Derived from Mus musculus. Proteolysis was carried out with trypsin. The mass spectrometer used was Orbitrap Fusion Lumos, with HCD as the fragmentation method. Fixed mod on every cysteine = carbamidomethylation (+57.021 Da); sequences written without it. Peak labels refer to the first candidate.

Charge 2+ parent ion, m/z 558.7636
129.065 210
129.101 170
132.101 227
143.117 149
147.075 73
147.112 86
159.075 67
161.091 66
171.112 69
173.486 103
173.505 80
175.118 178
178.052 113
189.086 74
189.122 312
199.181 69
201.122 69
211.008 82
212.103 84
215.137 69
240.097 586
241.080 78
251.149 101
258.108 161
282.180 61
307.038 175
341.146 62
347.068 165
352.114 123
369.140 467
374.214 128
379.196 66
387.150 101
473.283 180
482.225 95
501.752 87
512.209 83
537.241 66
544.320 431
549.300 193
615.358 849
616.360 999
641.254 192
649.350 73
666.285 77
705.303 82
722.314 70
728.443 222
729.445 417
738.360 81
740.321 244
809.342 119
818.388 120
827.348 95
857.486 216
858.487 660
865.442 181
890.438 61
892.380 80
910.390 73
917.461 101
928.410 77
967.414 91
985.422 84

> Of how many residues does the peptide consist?
The peptide is 11 residues long.

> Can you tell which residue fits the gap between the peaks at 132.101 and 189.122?
The spacing comes out at 57.021. That corresponds to glycine (G), residue mass 57.021.

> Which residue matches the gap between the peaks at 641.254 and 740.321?
The gap comes to 99.067. The residue that fits is valine (V), residue mass 99.068.

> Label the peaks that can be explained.
132.101 y1 +L | 189.122 y2 +G | 189.086 b2 +ST | 512.209 b5 +GEH | 641.254 b6 +E | 740.321 b7 +V | 827.348 b8 +S | 928.410 b9 +T | 985.422 b10 +G | 171.112 y2-H2O | 722.314 b7-H2O | 809.342 b8-H2O | 910.390 b9-H2O | 967.414 b10-H2O | 161.091 a2

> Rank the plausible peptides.
STGEHEVSTGL
Match confidence: high, 99%
Probably mixed in: EQEIAAVQAR, charge 2, m/z 557.80; its peaks: 175.118 y1 | 258.108 b2 | 374.214 y3 | 387.150 b3 | 473.283 y4 | 544.320 y5 | 615.358 y6 | 728.443 y7 | 857.486 y8